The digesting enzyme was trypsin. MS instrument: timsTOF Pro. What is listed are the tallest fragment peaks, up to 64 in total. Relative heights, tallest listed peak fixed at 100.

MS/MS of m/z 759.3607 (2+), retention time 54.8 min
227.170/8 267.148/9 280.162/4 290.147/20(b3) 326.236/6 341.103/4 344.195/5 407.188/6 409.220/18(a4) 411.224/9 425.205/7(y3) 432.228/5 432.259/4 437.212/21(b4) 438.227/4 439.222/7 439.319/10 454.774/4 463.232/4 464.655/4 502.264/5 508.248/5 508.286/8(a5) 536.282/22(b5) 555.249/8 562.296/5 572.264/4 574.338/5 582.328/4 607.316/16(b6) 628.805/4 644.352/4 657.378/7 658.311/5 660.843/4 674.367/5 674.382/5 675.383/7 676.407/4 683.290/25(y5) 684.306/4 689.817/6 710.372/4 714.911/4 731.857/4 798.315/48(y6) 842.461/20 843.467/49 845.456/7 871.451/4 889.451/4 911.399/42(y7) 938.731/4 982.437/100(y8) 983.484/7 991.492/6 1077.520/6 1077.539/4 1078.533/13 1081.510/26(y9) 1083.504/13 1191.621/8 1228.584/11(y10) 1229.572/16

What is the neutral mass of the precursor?
From (m/z − 1.00728) × 2 we get 1516.707 Da.

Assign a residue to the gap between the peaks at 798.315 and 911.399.
The peaks are 113.084 apart, matching leucine or isoleucine (L/I) with residue mass 113.084.

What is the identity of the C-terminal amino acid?
That is arginine (R).

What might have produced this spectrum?
AAFFVALDEESYR
P(correct): 99%

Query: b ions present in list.
b3, b4, b5 and b6.

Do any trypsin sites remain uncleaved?
No site was missed.

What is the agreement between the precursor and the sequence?
From the calculated m/z, 759.3672, an error of -8.5 ppm follows.